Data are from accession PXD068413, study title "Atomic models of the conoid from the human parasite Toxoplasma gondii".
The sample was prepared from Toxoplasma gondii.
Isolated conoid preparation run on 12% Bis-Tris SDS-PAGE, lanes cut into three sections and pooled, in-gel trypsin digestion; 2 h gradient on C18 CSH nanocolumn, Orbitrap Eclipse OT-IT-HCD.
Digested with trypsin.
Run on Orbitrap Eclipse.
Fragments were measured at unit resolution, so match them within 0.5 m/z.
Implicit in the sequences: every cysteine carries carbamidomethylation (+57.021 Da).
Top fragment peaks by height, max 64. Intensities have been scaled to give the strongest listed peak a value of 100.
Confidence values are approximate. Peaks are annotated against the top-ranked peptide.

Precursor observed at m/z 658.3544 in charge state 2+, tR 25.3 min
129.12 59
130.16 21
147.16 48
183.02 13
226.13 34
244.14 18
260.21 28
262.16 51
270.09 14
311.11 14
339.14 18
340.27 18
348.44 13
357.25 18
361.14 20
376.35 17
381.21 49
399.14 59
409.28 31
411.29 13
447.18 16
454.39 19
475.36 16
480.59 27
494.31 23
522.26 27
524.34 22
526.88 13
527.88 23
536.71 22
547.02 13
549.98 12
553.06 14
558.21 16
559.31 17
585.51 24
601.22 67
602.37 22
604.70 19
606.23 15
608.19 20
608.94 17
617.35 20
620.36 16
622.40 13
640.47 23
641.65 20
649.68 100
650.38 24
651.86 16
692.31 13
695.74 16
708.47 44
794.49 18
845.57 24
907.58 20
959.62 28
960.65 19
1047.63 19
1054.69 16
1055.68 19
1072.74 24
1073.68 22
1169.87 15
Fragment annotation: 649.68 -> precursor-H2O²⁺ | 601.22 -> y10²⁺ | 129.12 -> y1-H2O | 262.16 -> y2 | 147.16 -> y1 | 708.47 -> y6 | 226.13 -> b2-H2O | 409.28 -> y3 | 959.62 -> y8 | 480.59 -> y8²⁺ | 522.26 -> y4 | 1072.74 -> y9 | 845.57 -> y7 | 527.88 -> b9²⁺ or y9-H2O²⁺ | 907.58 -> b8 | 454.39 -> b4-NH3 or b8²⁺ | 960.65 -> y8+i | 357.25 -> b3 | 244.14 -> b2 | 340.27 -> b3-NH3 | 794.49 -> b7 | 1054.69 -> b9 | 348.44 -> b6²⁺
Candidate peptides: {"DKLNHSVLFDK": "99%"}
PTMs: none; Elemental formula: C59H94N16O18; Monoisotopic mass: 1314.6932 Da; Error: +0.8 ppm; Matched intensity: 48%; Bonds covered: 10 of 10; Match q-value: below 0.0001; Taxon: Toxoplasma gondii; Measured neutral mass: 1314.694 Da